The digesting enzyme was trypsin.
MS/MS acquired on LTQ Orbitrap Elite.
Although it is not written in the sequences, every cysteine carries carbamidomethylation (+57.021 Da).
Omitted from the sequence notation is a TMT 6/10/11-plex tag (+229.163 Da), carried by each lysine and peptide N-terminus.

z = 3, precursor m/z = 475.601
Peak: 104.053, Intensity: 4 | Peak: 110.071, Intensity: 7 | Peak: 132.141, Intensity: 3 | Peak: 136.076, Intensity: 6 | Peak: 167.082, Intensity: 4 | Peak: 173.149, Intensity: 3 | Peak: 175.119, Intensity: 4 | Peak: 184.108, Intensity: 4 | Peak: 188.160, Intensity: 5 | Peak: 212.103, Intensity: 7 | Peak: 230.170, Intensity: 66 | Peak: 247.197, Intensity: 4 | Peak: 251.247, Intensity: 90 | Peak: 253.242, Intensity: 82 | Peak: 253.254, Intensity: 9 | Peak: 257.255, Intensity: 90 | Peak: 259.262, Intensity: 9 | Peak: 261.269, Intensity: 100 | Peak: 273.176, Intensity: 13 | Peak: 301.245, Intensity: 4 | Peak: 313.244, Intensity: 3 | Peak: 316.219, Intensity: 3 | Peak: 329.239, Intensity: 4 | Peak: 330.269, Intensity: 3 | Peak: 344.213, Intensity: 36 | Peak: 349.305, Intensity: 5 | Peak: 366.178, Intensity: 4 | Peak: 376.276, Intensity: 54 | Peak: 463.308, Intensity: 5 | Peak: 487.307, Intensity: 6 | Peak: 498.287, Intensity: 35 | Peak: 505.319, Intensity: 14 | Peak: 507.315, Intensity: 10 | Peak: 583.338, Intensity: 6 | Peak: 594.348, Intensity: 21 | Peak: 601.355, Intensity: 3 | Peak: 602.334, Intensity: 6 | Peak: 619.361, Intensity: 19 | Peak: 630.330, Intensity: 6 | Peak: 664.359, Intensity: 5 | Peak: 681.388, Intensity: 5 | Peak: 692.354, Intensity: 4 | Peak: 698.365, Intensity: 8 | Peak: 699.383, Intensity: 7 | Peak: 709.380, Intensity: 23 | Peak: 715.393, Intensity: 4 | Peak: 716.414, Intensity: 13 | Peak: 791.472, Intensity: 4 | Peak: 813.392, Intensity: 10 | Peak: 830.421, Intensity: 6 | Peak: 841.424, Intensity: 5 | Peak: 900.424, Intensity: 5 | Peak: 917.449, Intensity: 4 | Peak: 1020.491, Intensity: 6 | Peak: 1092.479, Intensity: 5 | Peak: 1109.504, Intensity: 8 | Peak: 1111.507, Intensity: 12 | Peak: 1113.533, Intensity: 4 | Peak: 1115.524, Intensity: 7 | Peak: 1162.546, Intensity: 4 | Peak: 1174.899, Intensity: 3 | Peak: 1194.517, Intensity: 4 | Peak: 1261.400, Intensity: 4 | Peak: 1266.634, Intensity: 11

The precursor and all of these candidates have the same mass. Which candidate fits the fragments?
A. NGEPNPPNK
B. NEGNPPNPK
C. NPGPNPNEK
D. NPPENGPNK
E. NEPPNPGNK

(C)
Ion types: b and y; matched: 2 for A, 2 for B, 7 for C, 2 for D and 2 for E.

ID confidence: very high
Peaks accounted for:
376.28  y1
505.32  y2
619.36  y3
716.41  y4
344.21  b1
498.29  b3
709.38  b5
487.31  y2-H2O
601.36  y3-H2O
602.33  y3-NH3
699.38  y4-NH3
692.35  b5-NH3
316.22  a1
681.39  a5
366.18  int. PGPN
230.17  tag ion